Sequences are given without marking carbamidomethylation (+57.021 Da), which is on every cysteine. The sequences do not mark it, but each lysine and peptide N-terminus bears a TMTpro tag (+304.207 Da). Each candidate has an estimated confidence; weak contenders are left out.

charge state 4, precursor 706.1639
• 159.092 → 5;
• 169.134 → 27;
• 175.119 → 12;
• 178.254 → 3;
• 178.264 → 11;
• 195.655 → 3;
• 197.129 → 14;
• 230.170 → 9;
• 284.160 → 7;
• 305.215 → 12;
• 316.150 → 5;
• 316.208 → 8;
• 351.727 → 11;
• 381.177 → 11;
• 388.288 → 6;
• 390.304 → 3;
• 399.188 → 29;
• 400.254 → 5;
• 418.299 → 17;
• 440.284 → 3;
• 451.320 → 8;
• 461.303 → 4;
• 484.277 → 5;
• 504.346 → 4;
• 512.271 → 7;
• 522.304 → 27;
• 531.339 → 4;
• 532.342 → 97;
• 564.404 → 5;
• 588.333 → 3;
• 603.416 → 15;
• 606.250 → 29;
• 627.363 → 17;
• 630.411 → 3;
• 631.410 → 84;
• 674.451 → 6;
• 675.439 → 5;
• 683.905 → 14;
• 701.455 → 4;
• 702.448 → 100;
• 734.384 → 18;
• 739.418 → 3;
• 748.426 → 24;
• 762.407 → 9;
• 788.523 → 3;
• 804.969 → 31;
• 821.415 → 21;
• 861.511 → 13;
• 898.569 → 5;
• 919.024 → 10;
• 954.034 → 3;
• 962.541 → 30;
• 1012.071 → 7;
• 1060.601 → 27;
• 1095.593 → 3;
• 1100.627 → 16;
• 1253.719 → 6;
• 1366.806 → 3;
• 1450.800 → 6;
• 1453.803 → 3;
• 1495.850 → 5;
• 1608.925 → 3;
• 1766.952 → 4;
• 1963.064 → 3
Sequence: LNVAPVSDIIEIKSPDTFVR
How sure: 99%
Modified residues: only the fixed ones
Monoisotopic mass: 2820.6246 Da
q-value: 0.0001
Stretches of unproven order: P15-D16, T17-V19
Annotation:
internal-PV-CO	169.134
y1	175.119
internal-PV	197.129
internal-PVS	284.160
whole tag	305.215
internal-SDI	316.150
a1	390.304
internal-PVSD	399.188
b1	418.299
a2	504.346
internal-PVSDI	512.271
y4	522.304
b2	532.342
a3	603.416
y8^2	627.363
b3	631.410
a4	674.451
internal-EIK	675.439
y9^2	683.905
b4	702.448
y6	734.384
y10-H2O^2	739.418
y10^2	748.426
internal-IEIK	788.523
y11^2	804.969
y7	821.415
y12^2	861.511
b6	898.569
y13^2	919.024
y14-NH3^2	954.034
y14^2	962.541
y15^2	1012.071
y16^2	1060.601
b8	1100.627
y8	1253.719
y9	1366.806
y10	1495.850
y11	1608.925

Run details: Material from Mus musculus was analysed. Sample conditions: material: heart. The protease here was trypsin. Fragmentation by HCD; spectra measured on Orbitrap Fusion Lumos.